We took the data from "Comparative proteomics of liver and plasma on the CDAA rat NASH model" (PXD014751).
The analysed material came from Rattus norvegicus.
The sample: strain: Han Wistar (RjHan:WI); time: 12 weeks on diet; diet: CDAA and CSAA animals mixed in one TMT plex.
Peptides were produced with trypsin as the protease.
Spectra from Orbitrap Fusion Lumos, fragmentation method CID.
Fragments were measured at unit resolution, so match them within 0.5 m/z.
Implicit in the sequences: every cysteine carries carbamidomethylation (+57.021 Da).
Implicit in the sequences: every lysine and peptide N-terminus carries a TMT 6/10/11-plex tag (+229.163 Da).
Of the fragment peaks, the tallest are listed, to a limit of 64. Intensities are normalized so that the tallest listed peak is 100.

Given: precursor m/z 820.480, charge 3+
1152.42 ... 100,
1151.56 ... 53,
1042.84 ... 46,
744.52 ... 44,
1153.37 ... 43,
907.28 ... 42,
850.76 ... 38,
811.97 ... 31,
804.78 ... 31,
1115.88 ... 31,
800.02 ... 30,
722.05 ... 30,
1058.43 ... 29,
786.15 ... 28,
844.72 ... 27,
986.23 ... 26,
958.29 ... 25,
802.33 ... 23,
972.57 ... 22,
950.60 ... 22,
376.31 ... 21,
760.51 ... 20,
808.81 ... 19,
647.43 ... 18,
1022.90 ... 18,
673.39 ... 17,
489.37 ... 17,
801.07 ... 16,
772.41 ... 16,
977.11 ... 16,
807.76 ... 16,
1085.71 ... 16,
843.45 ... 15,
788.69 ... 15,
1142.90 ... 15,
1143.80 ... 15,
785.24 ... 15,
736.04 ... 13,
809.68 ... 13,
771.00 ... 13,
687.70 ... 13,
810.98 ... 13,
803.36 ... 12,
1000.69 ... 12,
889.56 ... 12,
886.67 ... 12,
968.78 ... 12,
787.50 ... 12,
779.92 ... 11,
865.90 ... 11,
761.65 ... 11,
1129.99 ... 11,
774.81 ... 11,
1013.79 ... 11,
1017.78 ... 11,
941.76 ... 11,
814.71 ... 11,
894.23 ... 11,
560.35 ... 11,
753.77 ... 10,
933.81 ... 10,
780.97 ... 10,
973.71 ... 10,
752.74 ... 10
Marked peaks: y1 at 376.31, y2 at 489.37, y3 at 560.35, y4 at 647.43, b4 at 673.39, b9++ at 722.05, y9++ at 744.52, y5 at 760.51, y5 13C at 761.65, b5 at 772.41, b10++ at 786.15, precursor-H2O+++ at 814.71, b6 at 843.45, y11++ at 844.72, b11++ at 850.76, y6 at 889.56, y12++ at 894.23, b12++ at 907.28, b13++ at 950.60, y13++ at 958.29, b7 at 972.57, b7 13C at 973.71, b14++ at 986.23, y7 at 1017.78, y14++ at 1022.90, b15++ at 1042.84, y15++ at 1058.43, b8 at 1085.71
Suggested sequence: DAEQVAELKQELSALK (high)
Mods: only the fixed ones | Calculated mass: 2458.4251 Da | Explained intensity: 47% | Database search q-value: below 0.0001 | Source protein: General vesicular transport factor p115 (Uso1, P41542) | Residues whose order the peaks leave open: none